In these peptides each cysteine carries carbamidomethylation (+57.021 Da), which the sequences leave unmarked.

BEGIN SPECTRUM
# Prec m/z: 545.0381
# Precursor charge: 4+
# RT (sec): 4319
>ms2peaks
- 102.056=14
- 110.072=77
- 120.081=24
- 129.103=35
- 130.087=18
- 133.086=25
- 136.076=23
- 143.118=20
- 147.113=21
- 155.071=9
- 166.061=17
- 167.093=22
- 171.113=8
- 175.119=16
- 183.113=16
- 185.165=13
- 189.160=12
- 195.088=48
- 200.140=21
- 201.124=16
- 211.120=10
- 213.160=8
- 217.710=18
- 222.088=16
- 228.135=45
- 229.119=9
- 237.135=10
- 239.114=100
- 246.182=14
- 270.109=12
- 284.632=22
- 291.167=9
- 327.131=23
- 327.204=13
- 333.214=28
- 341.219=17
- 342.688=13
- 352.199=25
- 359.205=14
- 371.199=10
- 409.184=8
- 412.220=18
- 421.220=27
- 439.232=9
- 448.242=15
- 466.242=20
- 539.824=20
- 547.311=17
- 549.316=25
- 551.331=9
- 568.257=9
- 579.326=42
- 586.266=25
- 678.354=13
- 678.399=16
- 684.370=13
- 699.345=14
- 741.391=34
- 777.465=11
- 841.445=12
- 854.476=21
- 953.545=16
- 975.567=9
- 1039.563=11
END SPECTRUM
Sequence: HTVTM[Oxidation]IPGDGIGPELM[Oxidation]LHVK [0.90]
PTMs: oxidation on M5 and oxidation on M16
Chemical formula: C95H157N25O29S2
Bond coverage: 7 of 19
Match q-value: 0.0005
Protein: Isocitrate dehydrogenase [NAD] subunit gamma, mitochondrial (IDH3G, P51553)
Measured neutral mass: 2176.123 Da
Stretches of unproven order: H1-T2, V3-T4, P7-I11, G12-H18
Identified fragments:
b2 239.114
immonium H 110.072
internal-GIG 228.135
y1-H2O 129.103
b4-H2O 421.220
b5 586.266
internal-PGDG 327.131
b5-H2O^2+ 284.632
y1 147.113
y1-NH3 130.087
immonium E 102.056
b6 699.345
y2 246.182
internal-PGD 270.109
y9 1039.563
a2 211.120
b5-H2O 568.257
b4 439.232
y9-CH4SO 975.567

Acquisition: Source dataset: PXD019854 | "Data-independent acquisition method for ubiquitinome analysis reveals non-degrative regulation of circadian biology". Sample source (organism): Homo sapiens. Recorded for this sample: strain: U2OS; material: cells; treatment: MG132 (proteasome inhibitor); dose: 10 µM; time: 4 h; medium: DMEM with 10% fetal bovine serum; extract: diGly (K-ε-GG) antibody enrichment; fraction: pool P2. Digestion: trypsin. Tandem mass spectra were obtained on Q Exactive by means of HCD fragmentation.